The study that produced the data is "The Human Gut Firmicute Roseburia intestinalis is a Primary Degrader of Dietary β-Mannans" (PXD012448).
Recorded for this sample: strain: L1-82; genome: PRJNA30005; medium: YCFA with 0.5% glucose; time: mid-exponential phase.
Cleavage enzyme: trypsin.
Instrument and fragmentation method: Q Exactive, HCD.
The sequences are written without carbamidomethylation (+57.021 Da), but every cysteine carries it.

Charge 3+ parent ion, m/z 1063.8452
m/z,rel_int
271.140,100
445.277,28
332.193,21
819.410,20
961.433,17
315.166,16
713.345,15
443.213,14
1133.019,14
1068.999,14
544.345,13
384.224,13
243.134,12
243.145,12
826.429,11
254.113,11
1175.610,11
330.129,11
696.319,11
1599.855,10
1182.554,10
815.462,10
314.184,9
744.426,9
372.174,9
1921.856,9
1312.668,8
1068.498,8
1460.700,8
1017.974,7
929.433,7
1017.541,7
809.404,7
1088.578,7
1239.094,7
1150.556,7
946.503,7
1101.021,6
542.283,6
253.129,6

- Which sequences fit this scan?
  NGVIEEALVETIGCSGM[Oxidation]THSAAMAAEVLQGK
Estimated confidence: 0.99

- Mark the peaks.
  271.140 b3 | 445.277 y4 | 332.193 y3 | 961.433 y19 2+ | 315.166 y3-NH3 | 713.345 b7 | 443.213 int IEEA | 1133.019 y22 2+ | 1068.999 y21 2+ isotope | 544.345 y5 | 384.224 b4 | 243.134 int IE | 243.145 a3 | 826.429 b8 | 254.113 b3-NH3 | 1175.610 y12 | 330.129 int EEA | 696.319 b7-NH3 | 1182.554 y23 2+ | 815.462 y8 | 314.184 y3-H2O | 744.426 y7 | 372.174 int IEE | 1921.856 y19 | 1312.668 y13 | 1068.498 y21 2+ | 1017.974 y20 2+ | 929.433 y19-CH4SO 2+ | 1017.541 y10 | 1088.578 y11 | 1239.094 y24 2+ | 1150.556 y23-CH4SO 2+ | 946.503 y9 | 1101.021 y22-CH4SO 2+ | 253.129 b3-H2O

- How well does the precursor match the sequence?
  With a calculated m/z of 1063.8457, the error comes to -0.4 ppm.